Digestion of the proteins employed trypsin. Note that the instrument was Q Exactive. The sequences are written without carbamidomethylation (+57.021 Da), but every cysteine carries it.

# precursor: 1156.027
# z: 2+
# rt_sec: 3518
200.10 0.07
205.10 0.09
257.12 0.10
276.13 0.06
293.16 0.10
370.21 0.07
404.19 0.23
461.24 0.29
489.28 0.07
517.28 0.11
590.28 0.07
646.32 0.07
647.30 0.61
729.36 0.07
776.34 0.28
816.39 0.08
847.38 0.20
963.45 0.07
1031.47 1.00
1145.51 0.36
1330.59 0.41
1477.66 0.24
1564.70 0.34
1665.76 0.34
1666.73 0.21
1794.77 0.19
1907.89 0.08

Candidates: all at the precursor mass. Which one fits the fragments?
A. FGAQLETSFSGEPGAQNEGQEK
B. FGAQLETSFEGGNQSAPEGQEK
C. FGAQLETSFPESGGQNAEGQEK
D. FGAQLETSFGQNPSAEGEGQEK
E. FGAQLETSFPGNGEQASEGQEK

Select D (FGAQLETSFGQNPSAEGEGQEK). Matching b and y ions: 13 for A, 13 for B, 13 for C, 18 for D and 13 for E.

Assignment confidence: confident, 99%
Annotated peaks:
1031.47  y10
647.30  y6
1330.59  y13
1145.51  y11
1564.70  y15
1665.76  y16
461.24  y4
776.34  y7
1477.66  y14
404.19  b4
847.38  y8
1794.77  y17
517.28  b5
257.12  internal GAQ
205.10  b2
1907.89  y18
816.39  b8-H2O
200.10  internal AQ
729.36  b7-H2O
370.21  internal GAQL
963.45  b9-H2O
646.32  b6
590.28  y5
489.28  a5
276.13  b3